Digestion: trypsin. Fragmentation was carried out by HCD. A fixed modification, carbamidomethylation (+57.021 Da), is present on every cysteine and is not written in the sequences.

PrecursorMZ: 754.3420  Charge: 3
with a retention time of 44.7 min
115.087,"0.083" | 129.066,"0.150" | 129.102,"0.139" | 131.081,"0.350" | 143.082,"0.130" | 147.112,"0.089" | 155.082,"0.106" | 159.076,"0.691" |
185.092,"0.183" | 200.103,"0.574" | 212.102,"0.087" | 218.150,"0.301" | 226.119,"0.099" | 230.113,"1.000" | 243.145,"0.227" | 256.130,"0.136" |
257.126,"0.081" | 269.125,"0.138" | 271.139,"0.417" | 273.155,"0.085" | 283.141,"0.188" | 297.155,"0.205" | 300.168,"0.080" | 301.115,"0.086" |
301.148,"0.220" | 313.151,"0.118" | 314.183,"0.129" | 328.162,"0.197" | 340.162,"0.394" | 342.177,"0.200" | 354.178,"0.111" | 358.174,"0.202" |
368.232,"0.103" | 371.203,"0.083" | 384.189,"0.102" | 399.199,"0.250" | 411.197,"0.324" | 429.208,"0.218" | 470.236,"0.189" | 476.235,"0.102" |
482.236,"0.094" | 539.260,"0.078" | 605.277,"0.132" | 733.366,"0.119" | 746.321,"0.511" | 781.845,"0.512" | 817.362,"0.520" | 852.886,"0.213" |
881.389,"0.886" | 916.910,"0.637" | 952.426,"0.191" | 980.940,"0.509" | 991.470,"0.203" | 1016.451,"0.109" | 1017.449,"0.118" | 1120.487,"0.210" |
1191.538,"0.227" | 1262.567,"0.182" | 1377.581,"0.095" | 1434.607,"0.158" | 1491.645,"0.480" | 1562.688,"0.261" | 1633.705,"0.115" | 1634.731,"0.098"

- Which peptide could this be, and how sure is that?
  SAAAGAAGAAAGGDAAEEEKEEEAK, probability 0.99

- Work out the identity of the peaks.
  [(115.087, "internal-AA-CO"), (129.066, "internal-AG"), (129.102, "y_1-H2O"), (131.081, "a_2"), (143.082, "internal-AA"), (147.112, "y_1"), (159.076, "b_2"), (200.103, "internal-AAG"), (212.102, "b_3-H2O"), (218.150, "y_2"), (230.113, "b_3"), (257.126, "internal-GAAG"), (271.139, "internal-AAAG"), (273.155, "a_4"), (283.141, "b_4-H2O"), (301.115, "internal-AGGD"), (301.148, "b_4"), (340.162, "b_5-H2O"), (358.174, "b_5"), (411.197, "b_6-H2O"), (429.208, "b_6"), (476.235, "y_4"), (482.236, "b_7-H2O"), (539.260, "b_8-H2O"), (605.277, "y_5"), (733.366, "y_6"), (746.321, "y_14^2"), (781.845, "y_15^2"), (817.362, "y_16^2"), (852.886, "y_17^2"), (881.389, "y_18^2"), (916.910, "y_19^2"), (952.426, "y_20^2"), (980.940, "y_21^2"), (991.470, "y_8"), (1016.451, "y_22^2"), (1120.487, "y_9"), (1191.538, "y_10"), (1262.567, "y_11"), (1377.581, "y_12"), (1434.607, "y_13"), (1491.645, "y_14"), (1562.688, "y_15"), (1633.705, "y_16")]

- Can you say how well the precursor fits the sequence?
  Theory gives m/z 754.3437; the error is then -2.2 ppm.

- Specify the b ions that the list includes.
  b2, b3, b4, b5 and b6.

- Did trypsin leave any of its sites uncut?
  No cut occurred after K20, so the count is 1.